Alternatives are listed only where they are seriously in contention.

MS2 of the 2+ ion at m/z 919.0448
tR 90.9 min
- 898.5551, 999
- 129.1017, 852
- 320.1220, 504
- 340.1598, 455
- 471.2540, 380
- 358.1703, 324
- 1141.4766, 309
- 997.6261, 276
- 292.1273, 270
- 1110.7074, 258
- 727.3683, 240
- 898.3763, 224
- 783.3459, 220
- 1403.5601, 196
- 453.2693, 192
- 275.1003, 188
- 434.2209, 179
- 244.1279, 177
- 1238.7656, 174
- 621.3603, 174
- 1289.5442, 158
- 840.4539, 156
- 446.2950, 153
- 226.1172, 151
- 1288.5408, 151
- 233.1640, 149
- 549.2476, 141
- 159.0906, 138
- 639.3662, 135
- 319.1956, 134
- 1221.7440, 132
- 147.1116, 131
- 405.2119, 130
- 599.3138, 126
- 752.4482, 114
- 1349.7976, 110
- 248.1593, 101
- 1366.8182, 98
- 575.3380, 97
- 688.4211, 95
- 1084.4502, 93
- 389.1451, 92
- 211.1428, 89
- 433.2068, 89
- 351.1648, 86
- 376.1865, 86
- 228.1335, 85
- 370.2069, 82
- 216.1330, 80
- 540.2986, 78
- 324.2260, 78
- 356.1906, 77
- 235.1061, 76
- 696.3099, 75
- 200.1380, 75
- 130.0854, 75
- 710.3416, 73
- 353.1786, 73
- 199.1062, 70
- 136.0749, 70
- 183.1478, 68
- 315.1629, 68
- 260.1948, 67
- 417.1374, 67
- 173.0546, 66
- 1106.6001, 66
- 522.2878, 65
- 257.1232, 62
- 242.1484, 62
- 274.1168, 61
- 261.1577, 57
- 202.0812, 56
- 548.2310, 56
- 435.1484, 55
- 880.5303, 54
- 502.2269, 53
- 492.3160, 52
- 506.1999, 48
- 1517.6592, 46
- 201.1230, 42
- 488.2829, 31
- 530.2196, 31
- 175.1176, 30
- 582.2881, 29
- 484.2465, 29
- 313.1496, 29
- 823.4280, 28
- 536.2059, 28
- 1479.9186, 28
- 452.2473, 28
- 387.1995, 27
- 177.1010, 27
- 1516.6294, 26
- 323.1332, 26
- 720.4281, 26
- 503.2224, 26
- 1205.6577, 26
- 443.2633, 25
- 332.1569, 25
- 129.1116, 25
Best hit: [Carbamidomethyl]-VSNLQQLVPLLESVIK
Certainty: 75%
Measured neutral mass: 1836.075 Da
Annotated peaks: 129.10 a1; 130.09 y1-NH3; 147.11 y1; 183.15 int PL-CO; 200.14 int NL-CO; 202.08 int SN; 211.14 int PL; 216.13 a2; 226.12 b2-H2O; 228.13 int NL; 242.15 int LQ; 244.13 b2; 257.12 int QQ; 260.19 y2; 315.16 int SNL; 324.23 int PLL; 340.16 b3-H2O; 356.19 int NLQ; 358.17 b3; 370.21 int LQQ; 446.30 y4; 453.27 int PLLE; 471.25 b4; 484.25 int NLQQ; 540.30 int PLLES; 575.34 y5; 582.29 b5-NH3; 599.31 b5; 639.37 int PLLESV; 688.42 y6; 710.34 b6-NH3; 727.37 b6; 823.43 b7-NH3; 840.45 b7; 898.56 y8; 997.63 y9; 1110.71 y10; 1221.74 y11-NH3; 1238.77 y11; 1349.80 y12-NH3; 1366.82 y12; 1479.92 y13

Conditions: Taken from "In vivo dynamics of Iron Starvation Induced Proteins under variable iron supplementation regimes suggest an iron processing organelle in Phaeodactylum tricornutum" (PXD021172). The origin of the sample is Phaeodactylum tricornutum. The enzyme used for digestion was trypsin. Measured on Q Exactive Plus.